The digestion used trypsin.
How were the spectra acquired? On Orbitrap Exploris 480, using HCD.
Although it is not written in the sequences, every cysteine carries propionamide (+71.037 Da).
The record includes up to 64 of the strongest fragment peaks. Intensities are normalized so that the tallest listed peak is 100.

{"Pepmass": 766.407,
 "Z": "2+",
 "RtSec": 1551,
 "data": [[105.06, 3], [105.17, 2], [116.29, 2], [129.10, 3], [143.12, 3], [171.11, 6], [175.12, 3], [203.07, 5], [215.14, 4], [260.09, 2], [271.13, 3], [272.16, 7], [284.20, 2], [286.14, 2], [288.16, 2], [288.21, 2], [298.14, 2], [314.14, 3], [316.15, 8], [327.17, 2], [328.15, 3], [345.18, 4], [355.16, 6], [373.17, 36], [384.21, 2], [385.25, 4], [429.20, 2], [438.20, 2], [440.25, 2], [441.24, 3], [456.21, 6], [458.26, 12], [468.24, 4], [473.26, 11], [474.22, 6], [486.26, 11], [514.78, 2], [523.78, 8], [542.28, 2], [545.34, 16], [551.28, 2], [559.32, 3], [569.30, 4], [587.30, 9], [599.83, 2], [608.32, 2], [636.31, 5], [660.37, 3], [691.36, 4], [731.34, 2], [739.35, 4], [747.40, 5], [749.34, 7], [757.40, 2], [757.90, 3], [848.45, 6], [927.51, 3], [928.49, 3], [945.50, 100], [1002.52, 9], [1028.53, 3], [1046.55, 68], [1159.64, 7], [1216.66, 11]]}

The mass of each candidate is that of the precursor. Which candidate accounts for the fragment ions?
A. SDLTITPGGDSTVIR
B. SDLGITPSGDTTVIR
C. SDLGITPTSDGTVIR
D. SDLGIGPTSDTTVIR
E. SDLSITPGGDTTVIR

C. Matched b and y ion counts: 7 for A, 14 for B, 17 for C, 10 for D and 5 for E.

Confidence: very high
Labelled peaks: 945.50 (y9), 1046.55 (y10), 373.17 (b4), 545.34 (y5), 458.26 (a5), 486.26 (b5), 473.26 (y9++), 1216.66 (y12), 587.30 (b6), 523.78 (y10++), 316.15 (b3), 1159.64 (y11), 272.16 (internal GIT), 171.11 (internal LG), 355.16 (b4-H2O), 848.45 (y8), 747.40 (y7), 203.07 (b2), 569.30 (b6-H2O), 468.24 (b5-H2O), 215.14 (internal IT), 345.18 (a4), 385.25 (internal LGIT), 175.12 (y1), 660.37 (y6), 757.90 (precursor-H2O++ isotope), 143.12 (internal LG-CO), 260.09 (internal SDG), 284.20 (internal LGI), 514.78 (y10-H2O++), 286.14 (internal DLG), 298.14 (b3-H2O), 757.40 (precursor-H2O++), 599.83 (y12-H2O++), 288.21 (y2), 288.16 (a3)